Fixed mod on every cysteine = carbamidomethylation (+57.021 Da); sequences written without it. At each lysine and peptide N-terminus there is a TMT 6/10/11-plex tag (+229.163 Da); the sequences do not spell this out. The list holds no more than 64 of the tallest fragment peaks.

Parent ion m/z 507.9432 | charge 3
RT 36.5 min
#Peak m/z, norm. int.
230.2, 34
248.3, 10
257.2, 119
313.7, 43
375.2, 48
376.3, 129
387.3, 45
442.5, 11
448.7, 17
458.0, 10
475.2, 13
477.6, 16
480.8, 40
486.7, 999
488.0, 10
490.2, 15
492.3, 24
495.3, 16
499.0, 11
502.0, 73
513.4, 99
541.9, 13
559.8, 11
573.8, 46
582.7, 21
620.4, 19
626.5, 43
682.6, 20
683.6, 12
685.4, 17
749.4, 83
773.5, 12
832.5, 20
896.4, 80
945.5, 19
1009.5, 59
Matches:
#1 EM[+15.9949]NEFIHK 99%
Chemical formula: C62[13C]8H110N14[15N]2O19S; Monoisotopic mass: 1520.8063 Da; Precursor error: +1.0 ppm; Backbone bonds with an ion: 4 of 7; Protein match: Arginine/serine-rich protein PNISR (PNISR, Q8TF01); Species: Homo sapiens; Measured neutral mass: 1520.808 Da
Assignments:
376.3,y1
513.4,y2
257.2,y2(2+)
626.5,y3
313.7,y3(2+)
773.5,y4
387.3,y4(2+)
749.4,b4
375.2,b4(2+)
896.4,b5
1009.5,b6
502.0,precursor-H2O(3+)

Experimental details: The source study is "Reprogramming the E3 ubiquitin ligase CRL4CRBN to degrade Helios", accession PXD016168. The sample under study is from Homo sapiens. Sample conditions: run type: fraction series; strain: Jurkat; material: cells; health: T-cell acute lymphoblastic leukemia cell line; time: 4 hours; tmt channels: vehicle (DMSO) x3, ALV1 1 µM, ALV2 1 µM; fraction: 8. For digestion, trypsin was used. Instrument = Orbitrap Fusion Lumos; fragmentation = CID. Fragment m/z values are accurate only to about 0.5.